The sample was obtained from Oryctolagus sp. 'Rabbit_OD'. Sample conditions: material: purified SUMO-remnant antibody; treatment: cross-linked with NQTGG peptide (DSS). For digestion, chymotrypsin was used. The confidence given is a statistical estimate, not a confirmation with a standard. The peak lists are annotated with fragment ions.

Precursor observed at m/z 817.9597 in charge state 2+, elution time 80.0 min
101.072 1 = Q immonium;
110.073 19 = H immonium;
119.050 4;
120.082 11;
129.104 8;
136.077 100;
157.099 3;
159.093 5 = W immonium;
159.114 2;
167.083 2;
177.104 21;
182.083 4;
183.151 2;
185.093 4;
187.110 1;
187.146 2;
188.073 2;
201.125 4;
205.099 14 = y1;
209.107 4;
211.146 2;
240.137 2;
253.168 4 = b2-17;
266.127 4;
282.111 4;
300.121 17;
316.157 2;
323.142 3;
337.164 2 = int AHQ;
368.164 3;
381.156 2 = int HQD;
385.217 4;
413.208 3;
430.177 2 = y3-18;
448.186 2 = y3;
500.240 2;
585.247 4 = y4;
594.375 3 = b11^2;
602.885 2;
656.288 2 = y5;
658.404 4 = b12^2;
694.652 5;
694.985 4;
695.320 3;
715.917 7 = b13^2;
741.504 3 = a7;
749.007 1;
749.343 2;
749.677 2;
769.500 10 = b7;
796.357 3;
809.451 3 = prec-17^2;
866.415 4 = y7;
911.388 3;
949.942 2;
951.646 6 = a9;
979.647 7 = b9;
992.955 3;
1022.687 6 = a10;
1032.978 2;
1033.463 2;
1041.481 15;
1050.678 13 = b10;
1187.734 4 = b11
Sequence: IRVVSTLPIAHQDW (very likely, 90%)
Modifications: none; Chemical formula: C75H119N21O20; Intensity explained: 32%; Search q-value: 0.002; From protein: Immunoglobulin heavy constant mu (IGHM, G1THZ6); Peptide ends: one end was not made by the enzyme; Order not fixed by the main ion series: I1-L7, P8-I9